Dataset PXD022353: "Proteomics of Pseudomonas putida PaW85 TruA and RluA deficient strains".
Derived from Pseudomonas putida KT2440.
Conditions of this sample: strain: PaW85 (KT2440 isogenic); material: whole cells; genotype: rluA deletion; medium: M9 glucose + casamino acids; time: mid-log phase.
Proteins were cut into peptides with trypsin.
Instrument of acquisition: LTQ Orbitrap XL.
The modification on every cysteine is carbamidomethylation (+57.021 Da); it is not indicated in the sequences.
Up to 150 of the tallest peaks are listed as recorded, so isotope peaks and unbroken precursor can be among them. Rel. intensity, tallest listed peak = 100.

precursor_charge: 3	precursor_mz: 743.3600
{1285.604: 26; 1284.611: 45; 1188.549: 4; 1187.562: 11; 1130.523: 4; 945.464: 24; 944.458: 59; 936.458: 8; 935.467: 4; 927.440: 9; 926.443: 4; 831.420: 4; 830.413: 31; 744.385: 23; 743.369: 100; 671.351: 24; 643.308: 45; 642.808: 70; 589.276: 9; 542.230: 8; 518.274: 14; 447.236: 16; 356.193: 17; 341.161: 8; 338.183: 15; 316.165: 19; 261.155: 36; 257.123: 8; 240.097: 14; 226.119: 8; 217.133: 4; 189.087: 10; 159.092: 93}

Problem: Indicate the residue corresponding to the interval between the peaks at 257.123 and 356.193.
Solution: gap=99.070; residue=valine (V); residue mass=99.068

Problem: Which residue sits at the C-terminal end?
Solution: K, lysine.

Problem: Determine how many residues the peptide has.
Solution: 19 residues long.

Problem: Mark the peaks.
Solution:
261.16: y2
447.24: y3
518.27: y4
830.41: y7
1130.52: y9
1187.56: y10
642.81: y11++
257.12: b2
356.19: b3
671.35: b6
944.46: b8
1284.61: b11
240.10: b2-NH3
338.18: b3-H2O
926.44: b8-H2O
927.44: b8-NH3
226.12: int. PQ
316.17: int. PFA
341.16: int. PGW
589.28: int. PFAWS
159.09: W immonium
643.31: y11++ isotope
831.42: y7 isotope
945.46: b8 isotope
1285.60: b11 isotope

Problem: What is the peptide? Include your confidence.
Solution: QQVPFAWSPGWNSPQAWNK
Match confidence: 99%

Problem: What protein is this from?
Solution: NADH-quinone oxidoreductase subunit G (nuoG, Q88FH2), residues 745 to 763.

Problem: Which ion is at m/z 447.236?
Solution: m/z 447.236 is due to y3, that is, the last 3 residues (WNK), charge 1+.

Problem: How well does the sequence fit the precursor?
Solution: Theoretical m/z 743.3606; mass error -0.8 ppm.